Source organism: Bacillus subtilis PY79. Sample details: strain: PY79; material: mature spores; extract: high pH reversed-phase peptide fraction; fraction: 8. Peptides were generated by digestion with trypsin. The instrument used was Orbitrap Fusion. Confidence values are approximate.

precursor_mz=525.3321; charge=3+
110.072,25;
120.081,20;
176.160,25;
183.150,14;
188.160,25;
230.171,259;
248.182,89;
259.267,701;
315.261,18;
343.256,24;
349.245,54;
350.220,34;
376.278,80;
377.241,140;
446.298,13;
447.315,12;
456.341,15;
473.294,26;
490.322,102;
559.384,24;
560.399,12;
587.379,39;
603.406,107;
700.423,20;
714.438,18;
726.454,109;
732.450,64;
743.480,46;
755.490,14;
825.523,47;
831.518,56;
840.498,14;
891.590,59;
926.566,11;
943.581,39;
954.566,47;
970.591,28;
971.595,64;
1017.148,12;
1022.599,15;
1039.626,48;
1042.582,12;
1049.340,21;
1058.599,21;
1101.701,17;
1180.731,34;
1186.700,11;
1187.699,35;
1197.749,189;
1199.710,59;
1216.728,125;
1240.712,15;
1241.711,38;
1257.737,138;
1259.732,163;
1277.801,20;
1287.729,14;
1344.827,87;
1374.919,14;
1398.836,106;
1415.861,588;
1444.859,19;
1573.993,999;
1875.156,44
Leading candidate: (+229.16)-FPIRVELNK(+229.16)
Certainty: near certain, 99%
Formula: C68[13C]8H126N16[15N]2O17; Mass error: -0.8 ppm; Backbone bonds with an ion: 7 of 8; Measured neutral mass: 1572.974 Da; Order taken from the database: P2-I3
Explained peaks: immonium F (120.081), tag ion (230.171), a1 (349.245), y1 (376.278), b1 (377.241), a2 (446.298), y2-NH3 (473.294), y2 (490.322), a3 (559.384), b3 (587.379), y3 (603.406), y4-H2O (714.438), b4-NH3 (726.454), y4 (732.450), b4 (743.480), b5-NH3 (825.523), y5 (831.518), b6-NH3 (954.566), y6-NH3 (970.591), b6 (971.595), y8-NH3 (1180.731), y8 (1197.749), precursor (1573.993)